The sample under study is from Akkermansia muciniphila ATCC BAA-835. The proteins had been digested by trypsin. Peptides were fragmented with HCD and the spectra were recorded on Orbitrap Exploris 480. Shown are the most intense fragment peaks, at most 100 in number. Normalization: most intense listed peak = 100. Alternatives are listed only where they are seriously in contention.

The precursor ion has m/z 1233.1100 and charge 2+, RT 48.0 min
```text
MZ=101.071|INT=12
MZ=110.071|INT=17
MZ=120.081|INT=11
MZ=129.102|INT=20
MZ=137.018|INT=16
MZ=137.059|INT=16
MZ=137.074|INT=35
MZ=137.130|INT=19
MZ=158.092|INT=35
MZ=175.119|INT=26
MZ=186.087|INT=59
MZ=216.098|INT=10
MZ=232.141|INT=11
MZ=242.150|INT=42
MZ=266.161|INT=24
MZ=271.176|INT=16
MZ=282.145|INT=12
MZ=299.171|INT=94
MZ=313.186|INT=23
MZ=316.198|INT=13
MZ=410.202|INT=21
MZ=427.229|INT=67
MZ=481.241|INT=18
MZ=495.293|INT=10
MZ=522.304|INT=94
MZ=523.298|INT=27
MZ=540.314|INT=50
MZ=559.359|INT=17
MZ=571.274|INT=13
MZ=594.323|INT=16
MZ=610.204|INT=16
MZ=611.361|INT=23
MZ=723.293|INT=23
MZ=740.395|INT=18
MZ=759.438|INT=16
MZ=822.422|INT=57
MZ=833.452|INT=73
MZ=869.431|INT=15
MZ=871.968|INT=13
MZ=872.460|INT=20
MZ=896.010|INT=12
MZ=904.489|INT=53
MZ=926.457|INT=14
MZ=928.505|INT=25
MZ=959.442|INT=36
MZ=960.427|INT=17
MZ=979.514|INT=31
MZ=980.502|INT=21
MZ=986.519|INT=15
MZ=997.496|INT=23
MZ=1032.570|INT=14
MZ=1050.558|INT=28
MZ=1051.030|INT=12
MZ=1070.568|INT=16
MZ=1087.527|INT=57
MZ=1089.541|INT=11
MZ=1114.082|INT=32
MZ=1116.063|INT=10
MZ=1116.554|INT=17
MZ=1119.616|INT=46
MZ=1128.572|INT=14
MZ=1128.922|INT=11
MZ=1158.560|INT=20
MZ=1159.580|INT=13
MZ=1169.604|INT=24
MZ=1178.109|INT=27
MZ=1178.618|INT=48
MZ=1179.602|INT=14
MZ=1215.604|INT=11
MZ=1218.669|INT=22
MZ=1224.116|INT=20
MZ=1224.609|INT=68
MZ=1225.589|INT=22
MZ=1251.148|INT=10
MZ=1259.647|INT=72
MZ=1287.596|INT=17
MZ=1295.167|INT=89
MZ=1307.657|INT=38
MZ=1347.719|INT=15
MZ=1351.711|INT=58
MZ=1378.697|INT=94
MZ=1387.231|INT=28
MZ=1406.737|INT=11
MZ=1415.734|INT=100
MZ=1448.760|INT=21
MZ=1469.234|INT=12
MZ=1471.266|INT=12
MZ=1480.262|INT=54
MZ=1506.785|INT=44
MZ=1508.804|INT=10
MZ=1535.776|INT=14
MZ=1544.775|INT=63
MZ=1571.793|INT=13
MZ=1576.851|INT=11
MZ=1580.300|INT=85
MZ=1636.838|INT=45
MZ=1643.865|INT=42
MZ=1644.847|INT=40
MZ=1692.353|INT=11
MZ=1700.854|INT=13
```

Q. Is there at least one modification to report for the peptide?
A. No, there is none to report.

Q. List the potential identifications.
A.
* SFMEDLVHKAEQAGYAETLLGR (99%)

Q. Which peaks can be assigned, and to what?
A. immonium Q (101.071), immonium H (110.071), immonium F (120.081), y1-NH3 (158.092), y1 (175.119), y2 (232.141), y5 (559.359), b6 (723.293), y7 (759.438), y15²⁺ (822.422), y16²⁺ (871.968), y8-H2O (904.489), y17²⁺ (928.505), b8 (959.442), y9 (979.514), y10 (1050.558), b9 (1087.527), y20²⁺ (1116.063), b10 (1158.560), y11 (1178.618), parent-H2O²⁺ (1224.116), parent-NH3²⁺ (1224.609), b11 (1287.596), y12 (1307.657), y13 (1378.697), y14 (1506.785), y15 (1643.865)
Probably mixed in: NALQLAEEGALAYQSSFDLTKTEVSKAPVDSFIR/3 at m/z 1233.64, with b2 (186.087), b3 (299.171), b4 (427.229), y4 (522.304), b5 (540.314), b7 (740.395), y7 (833.452), b8 (869.431), b9 (926.457), b10 (997.496), y10 (1119.616), y12 (1347.719)